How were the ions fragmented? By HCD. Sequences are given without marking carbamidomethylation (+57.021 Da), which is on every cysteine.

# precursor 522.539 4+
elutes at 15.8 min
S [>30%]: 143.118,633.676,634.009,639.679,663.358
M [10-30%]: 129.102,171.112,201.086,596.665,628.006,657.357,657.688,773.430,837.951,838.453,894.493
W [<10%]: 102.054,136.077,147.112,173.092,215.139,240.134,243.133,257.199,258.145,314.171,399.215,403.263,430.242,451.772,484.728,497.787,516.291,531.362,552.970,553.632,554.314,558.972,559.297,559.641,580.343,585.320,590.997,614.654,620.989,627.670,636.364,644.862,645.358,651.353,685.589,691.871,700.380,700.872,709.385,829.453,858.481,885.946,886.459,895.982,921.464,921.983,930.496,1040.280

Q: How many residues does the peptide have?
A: 17 amino acid residues.

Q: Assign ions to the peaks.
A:
* 147.112 = y1 +K
* 403.263 = y3 +KQ
* 531.362 = y4 +K
* 451.772 = y7²⁺ +NEK
* 516.291 = y8²⁺ +E
* 644.862 = y10²⁺ +KE
* 430.242 = y10³⁺
* 709.385 = y11²⁺ +E
* 773.430 = y12²⁺ +K
* 837.951 = y13²⁺ +E
* 558.972 = y13³⁺
* 894.493 = y14²⁺ +I
* 596.665 = y14³⁺
* 639.679 = y15³⁺ +E
* 663.358 = y16³⁺ +A
* 171.112 = b2 +VA
* 129.102 = y1-H2O
* 258.145 = y2-NH3
* 700.380 = y11-H2O²⁺
* 700.872 = y11-NH3²⁺
* 143.118 = a2
* 173.092 = int AE-CO
* 201.086 = int AE
* 215.139 = int EI-CO
* 243.133 = int EI
* 257.199 = int KK
* 314.171 = int AEI
* 102.054 = E immonium
* 645.358 = y10²⁺ isotope
* 838.453 = y13²⁺ isotope

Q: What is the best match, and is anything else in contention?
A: VAEIEKEKEENEKKKQK
Conf.: 0.99